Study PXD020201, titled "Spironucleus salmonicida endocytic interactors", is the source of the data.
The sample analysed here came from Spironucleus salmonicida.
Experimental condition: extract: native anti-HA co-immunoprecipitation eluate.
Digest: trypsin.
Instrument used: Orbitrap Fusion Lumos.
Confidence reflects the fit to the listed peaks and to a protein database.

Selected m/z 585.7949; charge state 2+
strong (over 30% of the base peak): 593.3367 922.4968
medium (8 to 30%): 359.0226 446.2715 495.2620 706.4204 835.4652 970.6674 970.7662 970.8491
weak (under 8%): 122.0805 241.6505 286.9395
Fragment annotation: 446.2715 is y4 | 593.3367 is y5 | 706.4204 is y6 | 835.4652 is y7 | 922.4968 is y8
Candidates, best first:
1) TM[Oxidation]SELFSLAR, probability 0.99
Elemental formula: C50H83N13O17S
Calculated mass: 1169.5751 Da
Precursor mass error: +0.2 ppm
Intensity explained: 69%
Bond coverage: 5 of 9
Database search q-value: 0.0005
Stretches of unproven order: T1-M2, S7-R10